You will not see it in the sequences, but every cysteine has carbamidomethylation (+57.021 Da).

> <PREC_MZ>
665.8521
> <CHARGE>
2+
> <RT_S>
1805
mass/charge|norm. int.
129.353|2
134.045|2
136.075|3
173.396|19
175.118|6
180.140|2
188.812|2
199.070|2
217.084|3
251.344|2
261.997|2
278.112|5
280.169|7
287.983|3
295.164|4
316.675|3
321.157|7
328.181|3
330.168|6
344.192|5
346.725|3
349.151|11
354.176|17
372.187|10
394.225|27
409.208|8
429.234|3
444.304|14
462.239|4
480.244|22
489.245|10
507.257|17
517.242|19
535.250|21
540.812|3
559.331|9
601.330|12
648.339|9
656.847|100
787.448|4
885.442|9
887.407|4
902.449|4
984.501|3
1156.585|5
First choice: ESLVDLDDRIR 0.99
Mods: none | Monoisotopic mass: 1329.6888 Da | Error: +0.6 ppm | Explained intensity: 47% | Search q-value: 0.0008 | Species: Ferrimicrobium acidiphilum | Precursor neutral mass: 1329.690 Da | Order not shown by the fragments: L6-D7, R9-I10
Explained peaks: y(1) (175.118), b(2)-H2O (199.070), b(2) (217.084), b(3) (330.168), y(6)++ (394.225), b(4) (429.234), y(3) (444.304), y(4) (559.331), y(10)++ (601.330), prec-H2O++ (656.847), y(6) (787.448), y(7)-NH3 (885.442), b(8) (887.407), b(10) (1156.585)

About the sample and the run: organism=Ferrimicrobium acidiphilum DSM 19497. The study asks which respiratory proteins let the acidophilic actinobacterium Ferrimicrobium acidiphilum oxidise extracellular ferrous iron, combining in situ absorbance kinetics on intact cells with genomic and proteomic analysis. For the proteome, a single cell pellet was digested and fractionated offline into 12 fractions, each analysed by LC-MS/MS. The sample: run type: fraction series; strain: DSM 19497; material: cells; fraction: basic reverse phase fraction 05. Cleavage enzyme: trypsin. How were the spectra acquired? On Orbitrap Fusion, using HCD.